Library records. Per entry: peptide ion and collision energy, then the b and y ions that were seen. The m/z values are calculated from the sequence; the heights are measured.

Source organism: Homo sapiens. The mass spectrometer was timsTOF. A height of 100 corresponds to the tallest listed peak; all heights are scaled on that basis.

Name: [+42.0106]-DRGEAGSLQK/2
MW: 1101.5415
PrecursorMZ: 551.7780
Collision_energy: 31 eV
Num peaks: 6
275.1714 100 y2
475.2875 45 y4
603.3461 52 y6
732.3887 69 y7
789.4101 32 y8
956.4432 82 b9

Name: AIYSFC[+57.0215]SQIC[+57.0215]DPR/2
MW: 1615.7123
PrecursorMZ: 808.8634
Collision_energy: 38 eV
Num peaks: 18
272.1717 100 y2
348.1918 44 b3
387.1987 86 y3
435.2238 59 b4
547.2293 93 y4
582.2922 30 b5
660.3134 66 y5
742.3229 52 b6
788.3719 24 y6
829.3549 58 b7
875.4040 74 y7
957.4135 35 b8
1035.4346 49 y8
1070.4976 48 b9
1182.5031 45 y9
1269.5350 63 y10
1345.5552 20 b11
1432.5984 45 y11

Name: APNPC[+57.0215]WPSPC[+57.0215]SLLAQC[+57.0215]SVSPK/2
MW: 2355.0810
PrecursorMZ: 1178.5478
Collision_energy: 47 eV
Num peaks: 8
331.1976 34 y3
430.2660 100 y4
540.2235 86 b5
677.3287 54 y6
726.3028 45 b6
989.5084 37 y9
1102.5925 38 y10
1189.6245 39 y11

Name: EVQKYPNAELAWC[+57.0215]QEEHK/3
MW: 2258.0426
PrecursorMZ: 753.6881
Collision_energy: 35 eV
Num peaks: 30
284.1717 40 y2
357.1768 18 b3
413.2143 12 y3
415.6767 72 y6++
465.7376 69 b8++
508.7164 100 y7++
530.2589 78 b9++
542.2569 36 y4
544.2349 77 y8++
586.8010 97 b10++
622.3195 48 b11++
648.3351 34 b5
665.2982 43 y10++
670.3155 44 y5
715.3591 23 b12++
745.3879 18 b6
795.3745 43 b13++
806.3646 47 y13++
830.3461 65 y6
859.4308 17 b7
887.8963 60 y14++
951.9438 30 y15++
1015.9731 46 y16++
1016.4254 45 y7
1059.5105 36 b9
1087.4625 26 y8
1172.5946 57 b10
1200.5466 20 y9
1243.6317 22 b11
1429.7111 17 b12

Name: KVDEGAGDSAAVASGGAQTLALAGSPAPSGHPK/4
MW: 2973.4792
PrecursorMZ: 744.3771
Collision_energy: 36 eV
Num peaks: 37
395.7140 27 y8++
430.1932 23 b9++
438.2459 13 y4
465.7118 25 b10++
472.2402 9 b4
501.2303 57 b11++
503.2592 11 y11++
529.2617 10 b5
550.7646 33 b12++
586.2831 29 b13++
600.2988 13 b6
622.3307 16 y6
629.7991 32 b14++
657.3203 11 b7
693.3679 12 y7
766.4150 12 y16++
772.3472 34 b8
790.4206 100 y8
830.4443 19 y18++
858.9550 30 y19++
859.3792 29 b9
877.4526 10 y9
902.4710 58 y20++
930.4163 31 b10
934.4741 7 y10
937.9896 23 y21++
987.5238 42 y22++
1001.4534 30 b11
1005.5112 17 y11
1023.0424 19 y23++
1058.5609 16 y24++
1100.5219 26 b12
1118.5953 14 y12
1171.5590 11 b13
1189.6324 10 y13
1302.7164 12 y14
1403.7642 9 y15

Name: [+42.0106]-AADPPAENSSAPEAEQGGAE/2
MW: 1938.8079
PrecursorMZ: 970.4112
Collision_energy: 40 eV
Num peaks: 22
276.1190 42 y3
300.1190 50 b3
333.1405 32 y4
397.1718 55 b4
461.1991 53 y5
494.2245 35 b5
565.2617 30 b6
590.2416 34 y6
661.2787 54 y7
694.3043 29 b7
790.3214 24 y8
808.3472 25 b8
887.3741 100 y9
895.3792 63 b9
958.4113 14 y10
982.4113 25 b10
1045.4432 18 y11
1053.4484 34 b11
1132.4753 13 y12
1246.5182 25 y13
1279.5437 21 b13
1640.7035 15 y17